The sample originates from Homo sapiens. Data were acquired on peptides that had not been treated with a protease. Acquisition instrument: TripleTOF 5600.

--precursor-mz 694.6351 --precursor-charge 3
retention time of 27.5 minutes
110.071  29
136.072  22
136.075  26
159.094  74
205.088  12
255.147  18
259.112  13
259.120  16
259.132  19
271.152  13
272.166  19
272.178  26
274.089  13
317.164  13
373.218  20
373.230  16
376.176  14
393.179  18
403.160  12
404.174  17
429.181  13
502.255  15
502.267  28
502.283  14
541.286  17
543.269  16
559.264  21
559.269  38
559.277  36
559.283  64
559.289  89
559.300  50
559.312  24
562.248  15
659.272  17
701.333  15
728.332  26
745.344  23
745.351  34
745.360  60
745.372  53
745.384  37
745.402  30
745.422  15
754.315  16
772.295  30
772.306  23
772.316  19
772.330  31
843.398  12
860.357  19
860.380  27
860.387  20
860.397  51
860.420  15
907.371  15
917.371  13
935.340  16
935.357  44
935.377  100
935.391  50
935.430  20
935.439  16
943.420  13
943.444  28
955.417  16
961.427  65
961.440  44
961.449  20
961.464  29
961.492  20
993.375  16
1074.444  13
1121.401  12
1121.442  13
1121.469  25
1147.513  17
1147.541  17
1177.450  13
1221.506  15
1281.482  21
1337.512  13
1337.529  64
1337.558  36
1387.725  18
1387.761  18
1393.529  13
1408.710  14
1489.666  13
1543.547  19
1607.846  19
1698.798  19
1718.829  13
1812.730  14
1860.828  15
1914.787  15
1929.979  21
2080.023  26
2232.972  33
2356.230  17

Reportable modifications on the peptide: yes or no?
No modifications to list.

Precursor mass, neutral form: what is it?
2080.883 Da, calculated as (m/z − 1.00728) × 3.

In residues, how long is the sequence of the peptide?
17 amino acid residues.

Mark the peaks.
110.071 [H immonium], 136.075 [Y immonium], 159.094 [W immonium], 255.147 [y2-NH3], 272.166 [y2], 373.218 [y3], 403.160 [b4-H2O], 429.181 [internal AHGY], 502.267 [y4], 541.286 [y5-H2O], 559.283 [y5], 728.332 [y6-NH3], 745.360 [y6], 754.315 [b7-H2O], 772.306 [b7], 860.387 [y7], 907.371 [a8], 917.371 [b8-H2O], 935.377 [b8], 935.391 [y15^2], 943.420 [y8-H2O], 961.440 [y8], 1121.442 [b9], 1147.513 [y9], 1337.529 [b11]

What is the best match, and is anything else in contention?
DPAHGYMYWTDWGETPR
Certainty: firm, 99%

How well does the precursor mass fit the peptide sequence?
Calc. m/z 694.6319, error +4.7 ppm.

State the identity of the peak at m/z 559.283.
The peak at m/z 559.283 is assigned to y5, which represents the last 5 residues (GETPR), charge 1+.